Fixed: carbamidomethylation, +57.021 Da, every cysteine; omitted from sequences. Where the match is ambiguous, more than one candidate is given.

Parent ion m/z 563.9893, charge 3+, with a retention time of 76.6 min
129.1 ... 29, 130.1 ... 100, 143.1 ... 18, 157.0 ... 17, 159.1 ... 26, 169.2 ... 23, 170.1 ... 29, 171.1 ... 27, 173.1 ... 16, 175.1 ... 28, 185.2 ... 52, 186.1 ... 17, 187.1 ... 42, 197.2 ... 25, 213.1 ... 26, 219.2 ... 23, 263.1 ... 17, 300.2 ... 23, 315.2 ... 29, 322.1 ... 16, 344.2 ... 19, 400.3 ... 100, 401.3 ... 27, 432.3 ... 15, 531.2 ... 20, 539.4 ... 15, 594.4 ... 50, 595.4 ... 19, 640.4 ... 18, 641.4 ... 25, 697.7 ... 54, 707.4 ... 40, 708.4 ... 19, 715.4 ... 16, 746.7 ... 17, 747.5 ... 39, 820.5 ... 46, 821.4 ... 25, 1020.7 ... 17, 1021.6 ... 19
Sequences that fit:
1. IGAGEIETVLLGHPGVK, probability 90%
PTMs: none | Calculated mass: 1688.9461 Da | Explained intensity: 42% | Source protein: Acyl-CoA synthase (MSMEG_5114, A0R2H4) | Protein positions: 383-399 | Organism: Mycolicibacterium smegmatis | Precursor neutral mass: 1688.946 Da | Residues the ladder does not order: I1-E7, T8-V9, G12-H13, P14-K17
Fragment ions: 129.1 [y(1)-H2O], 130.1 [y(1)-NH3], 143.1 [a(2)], 400.3 [y(4)], 401.3 [y(4) iso1], 594.4 [y(6)], 595.4 [y(6) iso1], 707.4 [y(7)], 708.4 [y(7) iso1], 820.5 [y(8)], 821.4 [y(8) iso1], 1020.7 [y(10)]

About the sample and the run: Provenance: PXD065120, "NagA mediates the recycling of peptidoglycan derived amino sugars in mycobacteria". This sample is of Mycolicibacterium smegmatis origin. Conditions of this sample: material: whole cells; medium: Middlebrook 7H9; time: mid-exponential phase (OD600 0.8); genotype: wild type. For digestion, trypsin was used. Mass spectrometer used: Orbitrap Fusion. Fragment masses are of low resolution, good to about 0.5 m/z.